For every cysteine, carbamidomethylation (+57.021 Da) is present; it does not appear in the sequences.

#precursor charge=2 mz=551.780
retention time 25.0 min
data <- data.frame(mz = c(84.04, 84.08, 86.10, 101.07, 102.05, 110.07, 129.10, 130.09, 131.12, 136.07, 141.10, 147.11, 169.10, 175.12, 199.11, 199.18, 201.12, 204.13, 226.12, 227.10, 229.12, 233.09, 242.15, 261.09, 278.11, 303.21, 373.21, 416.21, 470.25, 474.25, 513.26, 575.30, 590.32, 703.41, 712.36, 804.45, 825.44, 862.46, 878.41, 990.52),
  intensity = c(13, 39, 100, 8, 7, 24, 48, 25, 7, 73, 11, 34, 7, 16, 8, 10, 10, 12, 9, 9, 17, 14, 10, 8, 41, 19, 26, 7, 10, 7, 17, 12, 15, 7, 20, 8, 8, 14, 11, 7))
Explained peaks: y1 (147.11), y3 (373.21), y4 (474.25), y5 (575.30), y6 (712.36), y7 (825.44), y8^2 (470.25), b2 (278.11), y1-H2O (129.10), y1-NH3 (130.09), y4-NH3^2 (229.12), b2-NH3 (261.09), int TP (199.11), int PE (227.10), Imm-E-H2O (84.04), Imm-K-NH3 (84.08), Imm-L/I (86.10), Imm-E (102.05), Imm-H (110.07), Imm-Y (136.07)
Top hit: YNLHTTPEK [firm, 99%]
Modifications: none
Elemental formula: C49H75N13O16
Theoretical neutral mass: 1101.5455 Da
Share of listed intensity explained: 71%
Cleavages seen: 7 of 8
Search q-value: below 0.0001
Organism: Sparus aurata
Precursor neutral mass: 1101.545 Da
Order not shown by the fragments: P7-E8

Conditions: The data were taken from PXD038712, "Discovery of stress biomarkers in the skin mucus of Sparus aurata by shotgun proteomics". Sampled organism(s): Sparus aurata. Experimental condition: material: skin mucus; treatment: hypoxia. The digestion used trypsin. MS used: Q Exactive.